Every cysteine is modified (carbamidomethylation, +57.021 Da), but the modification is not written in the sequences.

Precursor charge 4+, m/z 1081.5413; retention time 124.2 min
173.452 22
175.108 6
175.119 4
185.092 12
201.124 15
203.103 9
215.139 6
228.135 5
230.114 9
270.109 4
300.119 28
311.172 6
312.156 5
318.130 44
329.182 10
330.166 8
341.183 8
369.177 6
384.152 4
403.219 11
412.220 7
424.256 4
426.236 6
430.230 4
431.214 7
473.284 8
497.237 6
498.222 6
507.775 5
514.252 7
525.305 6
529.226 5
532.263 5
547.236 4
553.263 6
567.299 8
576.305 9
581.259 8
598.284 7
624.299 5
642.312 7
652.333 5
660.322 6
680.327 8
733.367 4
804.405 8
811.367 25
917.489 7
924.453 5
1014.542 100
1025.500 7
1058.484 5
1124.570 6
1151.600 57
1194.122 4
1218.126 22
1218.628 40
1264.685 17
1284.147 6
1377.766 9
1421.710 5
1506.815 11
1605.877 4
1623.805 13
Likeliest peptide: no confident match

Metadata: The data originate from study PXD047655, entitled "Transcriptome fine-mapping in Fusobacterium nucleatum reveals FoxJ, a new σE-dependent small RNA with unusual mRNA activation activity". The sample material stems from Fusobacterium nucleatum subsp. nucleatum ATCC 23726. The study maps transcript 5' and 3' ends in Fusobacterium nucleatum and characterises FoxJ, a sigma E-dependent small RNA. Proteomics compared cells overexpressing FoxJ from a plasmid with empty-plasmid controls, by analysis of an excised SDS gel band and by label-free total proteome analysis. Recorded for this sample: strain: ATCC 23726; material: cells; genome: NZ_CP028109.1. Enzyme used for proteolysis: trypsin. Instrument used: Orbitrap Fusion. Fragmentation used: HCD.